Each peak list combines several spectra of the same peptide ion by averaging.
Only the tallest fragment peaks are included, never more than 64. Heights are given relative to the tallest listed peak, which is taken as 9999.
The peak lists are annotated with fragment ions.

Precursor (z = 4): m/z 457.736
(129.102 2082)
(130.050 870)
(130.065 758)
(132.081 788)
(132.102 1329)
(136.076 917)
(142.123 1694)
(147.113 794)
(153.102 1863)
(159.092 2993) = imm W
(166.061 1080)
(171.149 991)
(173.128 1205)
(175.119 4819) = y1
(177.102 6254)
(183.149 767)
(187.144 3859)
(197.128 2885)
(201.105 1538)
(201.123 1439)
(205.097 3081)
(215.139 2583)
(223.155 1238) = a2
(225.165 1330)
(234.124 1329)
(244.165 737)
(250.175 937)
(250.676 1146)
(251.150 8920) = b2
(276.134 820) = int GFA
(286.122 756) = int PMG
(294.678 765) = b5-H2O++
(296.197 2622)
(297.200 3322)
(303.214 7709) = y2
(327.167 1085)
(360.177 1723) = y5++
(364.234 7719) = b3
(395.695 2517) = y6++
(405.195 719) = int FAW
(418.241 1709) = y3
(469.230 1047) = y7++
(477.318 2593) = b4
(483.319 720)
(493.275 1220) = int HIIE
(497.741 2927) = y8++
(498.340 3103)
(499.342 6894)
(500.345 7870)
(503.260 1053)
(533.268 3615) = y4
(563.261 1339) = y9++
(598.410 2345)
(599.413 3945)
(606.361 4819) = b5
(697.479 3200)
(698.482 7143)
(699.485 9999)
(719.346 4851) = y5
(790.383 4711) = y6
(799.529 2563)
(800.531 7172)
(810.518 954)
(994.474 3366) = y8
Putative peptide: LHIIEPMGFAWDDKR - 99%
Modified residues: none
Explained intensity: 41%
Bonds covered: 13 of 14
Source protein: tRNA (cytidine(34)-2'-O)-methyltransferase (trmL, P0AGJ7)
Protein positions: 29-43
Species: Escherichia coli
Residues the ladder does not order: L1-H2

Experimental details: The biological material was derived from Escherichia coli. Precursors were fragmented using HCD.